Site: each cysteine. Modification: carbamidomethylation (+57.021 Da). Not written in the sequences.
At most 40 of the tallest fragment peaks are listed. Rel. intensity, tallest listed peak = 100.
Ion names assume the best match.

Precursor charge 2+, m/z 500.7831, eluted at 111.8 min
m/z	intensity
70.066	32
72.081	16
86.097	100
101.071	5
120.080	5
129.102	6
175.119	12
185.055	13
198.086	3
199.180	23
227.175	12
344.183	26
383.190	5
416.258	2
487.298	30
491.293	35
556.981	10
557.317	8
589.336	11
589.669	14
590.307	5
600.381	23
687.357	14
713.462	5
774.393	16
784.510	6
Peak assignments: 70.066 = immonium P | 86.097 = immonium L/I | 175.119 = y1 | 199.180 = a2 | 227.175 = b2 | 344.183 = y7²⁺ | 590.307 = y6 | 687.357 = y7 | 774.393 = y8
Assignment: LLSPGGGLMR (0.90)
Modified residues: none; Precursor mass error: -1.9 ppm; Matched intensity: 55%; Cleavages seen: 4 of 9; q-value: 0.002; Protein: 23S rRNA m1G745 methyltransferase (rlmAA, Q88MP6); Residues whose order the peaks leave open: G5-M9

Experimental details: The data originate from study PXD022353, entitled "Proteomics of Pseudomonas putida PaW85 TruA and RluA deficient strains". Species of origin: Pseudomonas putida KT2440. Recorded for this sample: strain: PaW85 (KT2440 isogenic); material: whole cells; genotype: rluA deletion; medium: M9 glucose + casamino acids; time: mid-log phase. Digestion enzyme: trypsin. Measurements were performed with LTQ Orbitrap XL as the instrument.